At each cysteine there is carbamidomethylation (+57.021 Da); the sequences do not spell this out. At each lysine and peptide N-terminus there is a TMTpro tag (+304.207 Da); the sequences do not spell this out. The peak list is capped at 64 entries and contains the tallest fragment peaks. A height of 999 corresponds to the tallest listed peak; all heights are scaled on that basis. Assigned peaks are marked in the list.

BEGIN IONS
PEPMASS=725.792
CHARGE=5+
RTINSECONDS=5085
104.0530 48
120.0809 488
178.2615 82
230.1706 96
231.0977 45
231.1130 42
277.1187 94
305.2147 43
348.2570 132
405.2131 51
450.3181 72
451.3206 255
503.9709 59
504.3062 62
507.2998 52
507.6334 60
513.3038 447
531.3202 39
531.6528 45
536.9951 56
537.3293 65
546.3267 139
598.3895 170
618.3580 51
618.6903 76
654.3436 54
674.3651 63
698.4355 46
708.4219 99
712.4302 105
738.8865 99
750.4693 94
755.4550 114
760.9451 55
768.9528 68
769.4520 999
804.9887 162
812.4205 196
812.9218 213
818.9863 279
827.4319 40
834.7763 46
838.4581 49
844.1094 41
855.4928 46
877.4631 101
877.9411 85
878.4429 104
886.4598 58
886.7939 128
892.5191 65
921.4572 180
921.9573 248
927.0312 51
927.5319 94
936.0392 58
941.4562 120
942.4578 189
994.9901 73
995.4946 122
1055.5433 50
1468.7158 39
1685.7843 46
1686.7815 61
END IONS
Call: no peptide assigned
Measured neutral mass: 3623.924 Da

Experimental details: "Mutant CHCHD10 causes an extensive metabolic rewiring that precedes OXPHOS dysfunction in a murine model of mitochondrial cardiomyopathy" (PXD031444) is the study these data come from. The sample was sourced from Mus musculus. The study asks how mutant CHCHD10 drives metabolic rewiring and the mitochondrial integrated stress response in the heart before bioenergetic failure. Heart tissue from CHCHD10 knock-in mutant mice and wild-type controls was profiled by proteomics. Experimental condition: material: heart. The peptides result from digestion with trypsin. Spectra were acquired by HCD fragmentation; the instrument was Orbitrap Fusion Lumos.